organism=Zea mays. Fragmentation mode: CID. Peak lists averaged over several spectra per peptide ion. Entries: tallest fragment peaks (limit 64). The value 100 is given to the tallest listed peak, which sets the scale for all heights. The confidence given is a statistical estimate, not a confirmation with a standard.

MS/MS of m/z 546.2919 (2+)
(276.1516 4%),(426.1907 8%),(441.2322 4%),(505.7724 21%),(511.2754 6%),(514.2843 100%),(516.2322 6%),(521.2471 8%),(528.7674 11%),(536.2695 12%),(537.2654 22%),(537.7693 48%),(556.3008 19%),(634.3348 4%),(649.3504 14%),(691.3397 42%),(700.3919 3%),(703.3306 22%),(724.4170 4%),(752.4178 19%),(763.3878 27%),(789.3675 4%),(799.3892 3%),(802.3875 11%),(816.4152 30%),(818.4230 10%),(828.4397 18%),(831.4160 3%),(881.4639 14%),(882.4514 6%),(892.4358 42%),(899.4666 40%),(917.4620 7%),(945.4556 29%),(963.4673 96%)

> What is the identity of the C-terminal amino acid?
Residue: lysine (K).

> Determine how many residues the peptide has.
Number of residues: 9.

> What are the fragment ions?
y2 276.1516; b4-NH3 426.1907; parent-CH4SO^2+ 514.2843; y4 536.2695; parent-NH3^2+ 537.7693; b5 556.3008; y5 649.3504; b6 703.3306; b7-CH4SO 752.4178; y6 763.3878; b7-NH3 799.3892; b7 816.4152; y7-CH4SO 828.4397; b8-CH4SO 881.4639; y7 892.4358; y8-CH4SO 899.4666; a8 917.4620; b8 945.4556; y8 963.4673

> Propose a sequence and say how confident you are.
KAENLM[Oxidation]LEK
Certainty: almost certain

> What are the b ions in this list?
b5, b6, b7 and b8.

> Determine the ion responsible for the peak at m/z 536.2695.
That's y4 at m/z 536.2695, in other words the last 4 residues (MLEK), charge 1+.

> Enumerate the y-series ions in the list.
y2, y4, y5, y6, y7 and y8.